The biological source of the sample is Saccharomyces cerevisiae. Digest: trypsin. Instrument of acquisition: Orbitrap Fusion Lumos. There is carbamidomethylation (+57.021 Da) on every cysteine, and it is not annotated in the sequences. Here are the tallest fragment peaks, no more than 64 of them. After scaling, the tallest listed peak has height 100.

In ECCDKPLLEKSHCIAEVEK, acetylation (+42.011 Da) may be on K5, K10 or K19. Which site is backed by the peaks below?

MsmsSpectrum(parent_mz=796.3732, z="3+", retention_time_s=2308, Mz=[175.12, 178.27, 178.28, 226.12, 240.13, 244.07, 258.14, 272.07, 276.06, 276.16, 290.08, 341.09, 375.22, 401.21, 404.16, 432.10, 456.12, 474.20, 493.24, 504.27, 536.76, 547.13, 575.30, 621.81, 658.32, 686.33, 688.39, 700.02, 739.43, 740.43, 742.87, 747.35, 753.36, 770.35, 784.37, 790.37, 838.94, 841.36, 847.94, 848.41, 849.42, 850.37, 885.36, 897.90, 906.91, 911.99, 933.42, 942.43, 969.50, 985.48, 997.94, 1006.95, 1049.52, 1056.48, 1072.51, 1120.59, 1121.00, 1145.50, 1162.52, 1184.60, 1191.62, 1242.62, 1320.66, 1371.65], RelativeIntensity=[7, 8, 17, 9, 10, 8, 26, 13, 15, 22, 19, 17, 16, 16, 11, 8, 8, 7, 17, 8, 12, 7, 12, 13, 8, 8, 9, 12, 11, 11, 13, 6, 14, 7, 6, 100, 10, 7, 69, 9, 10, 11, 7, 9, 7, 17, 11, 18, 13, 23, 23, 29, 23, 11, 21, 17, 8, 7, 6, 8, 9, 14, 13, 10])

The fragment evidence, y10^2+ at 621.81, y14^2+ at 847.94 and y10 at 1242.62, agrees with K10 but not with K5. There is a fit between y2 at 276.16, y8 at 985.48 and b16^2+ at 1006.95 and K10, and none between y2 at 276.16, y8 at 985.48 and b16^2+ at 1006.95 and K19. The position is K10, as in ECCDKPLLEK(+42.01)SHCIAEVEK.

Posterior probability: 90%
What each peak is: parent-H2O^3+ (790.37), y14^2+ (847.94), b16^2+ (1006.95), y2-H2O (258.14), y8 (985.48), b16-H2O^2+ (997.94), y17^2+ (1049.52), y2 (276.16), y9 (1072.51), b2 (290.08), b15^2+ (942.43), y8^2+ (493.24), y15^2+ (911.99), y3 (375.22), int. CD (276.06), y18^3+ (753.36), y10 (1242.62), y16^2+ (969.50), b2-H2O (272.07), y10^2+ (621.81), y12^2+ (742.87), y5 (575.30), y9^2+ (536.76), y17^3+ (700.02), int. CDK (404.16), b15-H2O^2+ (933.42), b13^2+ (850.37), b17^2+ (1056.48), y11 (1371.65), y14-H2O^2+ (838.94), b14-H2O^2+ (897.90), y6 (688.39), y11^2+ (686.33), b18^2+ (1121.00), y4 (504.27), b3-H2O (432.10), int. CIAE (474.20), b14^2+ (906.91), b4-H2O (547.13), b13-H2O^2+ (841.36), b7-H2O (885.36), b12^2+ (770.35), b9 (1145.50)